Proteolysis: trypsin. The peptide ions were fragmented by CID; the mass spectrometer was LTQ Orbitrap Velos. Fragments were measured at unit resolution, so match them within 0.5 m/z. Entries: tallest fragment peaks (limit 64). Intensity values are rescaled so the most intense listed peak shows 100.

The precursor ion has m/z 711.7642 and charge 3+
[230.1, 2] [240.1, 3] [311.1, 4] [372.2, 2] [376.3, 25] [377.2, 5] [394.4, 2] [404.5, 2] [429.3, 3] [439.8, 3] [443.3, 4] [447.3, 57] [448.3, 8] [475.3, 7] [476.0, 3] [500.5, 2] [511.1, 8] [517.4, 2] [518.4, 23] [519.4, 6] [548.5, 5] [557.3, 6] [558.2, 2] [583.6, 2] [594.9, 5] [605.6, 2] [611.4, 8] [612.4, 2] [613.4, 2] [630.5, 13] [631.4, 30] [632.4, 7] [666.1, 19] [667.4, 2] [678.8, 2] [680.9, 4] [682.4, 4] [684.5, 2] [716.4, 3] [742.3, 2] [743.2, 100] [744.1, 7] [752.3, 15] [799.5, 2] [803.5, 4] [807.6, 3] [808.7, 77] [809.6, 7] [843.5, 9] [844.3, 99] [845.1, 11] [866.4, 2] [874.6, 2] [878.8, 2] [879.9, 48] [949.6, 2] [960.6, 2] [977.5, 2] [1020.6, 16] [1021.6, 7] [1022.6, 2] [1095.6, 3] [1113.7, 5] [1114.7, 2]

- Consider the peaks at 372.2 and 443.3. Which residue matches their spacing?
  The match is alanine (A): gap 71.1, residue mass 71.0.

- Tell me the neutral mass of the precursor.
  2132.271 Da. Working: subtract the proton mass 1.00728 from the m/z, then multiply by 3.

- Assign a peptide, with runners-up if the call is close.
  [TMT6plex]-AAAPAVPAAAPAAATAIAAK[TMT6plex]
Confidence: 0.99

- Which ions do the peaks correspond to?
  743.2 is b16-H2O++, 844.3 is b18++, 808.7 is b17++, 447.3 is y2, 879.9 is b19++, 631.4 is y4, 376.3 is y1, 518.4 is y3, 666.1 is b14++, 1020.6 is b10, 752.3 is b16++, 630.5 is b13++, 511.1 is b10++, 448.3 is y2 isotope, 611.4 is b5, 1021.6 is b10 isotope, 632.4 is y4 isotope, 519.4 is y3 isotope, 557.3 is y10++, 1113.7 is y10, 594.9 is b12++, 377.2 is y1 isotope, 803.5 is y6, 443.3 is b3, 682.4 is a6, 429.3 is y2-H2O, 1095.6 is y10-H2O, 807.6 is b7, 716.4 is b15++, 684.5 is y5-H2O, 613.4 is y4-H2O, 874.6 is y7, 949.6 is b9, 799.5 is b17-H2O++, 612.4 is b5 isotope, 1114.7 is y10 isotope, 372.2 is b2

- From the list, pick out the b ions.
  b2, b3, b5, b7, b9, b10, b12, b13, b14, b15, b16, b17, b18 and b19.